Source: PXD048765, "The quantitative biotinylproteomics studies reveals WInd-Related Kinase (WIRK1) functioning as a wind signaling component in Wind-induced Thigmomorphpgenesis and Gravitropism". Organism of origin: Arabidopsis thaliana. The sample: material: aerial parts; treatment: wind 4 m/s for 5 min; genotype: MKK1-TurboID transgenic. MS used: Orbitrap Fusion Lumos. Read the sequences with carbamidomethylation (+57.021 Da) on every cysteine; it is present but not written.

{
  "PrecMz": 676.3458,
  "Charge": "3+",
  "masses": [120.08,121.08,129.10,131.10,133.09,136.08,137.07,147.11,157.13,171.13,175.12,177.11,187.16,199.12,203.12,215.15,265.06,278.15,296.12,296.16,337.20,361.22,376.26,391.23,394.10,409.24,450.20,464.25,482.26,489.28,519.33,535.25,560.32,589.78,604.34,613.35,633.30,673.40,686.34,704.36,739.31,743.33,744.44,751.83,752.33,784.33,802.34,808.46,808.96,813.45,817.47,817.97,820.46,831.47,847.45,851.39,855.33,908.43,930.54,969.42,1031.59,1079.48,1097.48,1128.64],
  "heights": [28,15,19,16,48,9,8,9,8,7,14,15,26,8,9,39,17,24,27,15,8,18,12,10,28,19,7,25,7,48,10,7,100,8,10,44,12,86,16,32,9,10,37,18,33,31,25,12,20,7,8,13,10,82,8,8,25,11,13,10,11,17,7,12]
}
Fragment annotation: 175.12: y1; 265.06: b2; 278.15: PPT-H2O internal; 296.12: b3-H3PO4; 296.16: PPT internal; 337.20: y6++; 361.22: y3; 394.10: b3; 409.24: PPTL internal; 482.26: PPTVS internal; 489.28: y4; 560.32: y5; 604.34: y12-H2O++; 613.35: y12++; 673.40: y6; 704.36: b7-H3PO4; 744.44: y7; 784.33: b7-H2O; 802.34: b7; 808.46: y16-H2O++; 808.96: y16-NH3++; 813.45: y8-H2O; 817.47: y16++; 817.97: y16++ isotope; 831.47: y8; 930.54: y9; 1031.59: y10; 1079.48: b10-H2O; 1097.48: b10; 1128.64: y11
Peptide: S(ph)PEPPTLPPTVSAIAQSVR
Match confidence: very strong, 99%
Mods: phosphorylation on S1 | Formula: C86H144N23O31P | Intensity explained: 61% | Cleavages seen: 13 of 18 | Protein: Protein CHROMATIN REMODELING 4 (CHR4, F4KBP5) | Residues: 1978-1996 | Observed mass: 2026.016 Da | Residues whose order the peaks leave open: S1-P2, P4-L7, S17-V18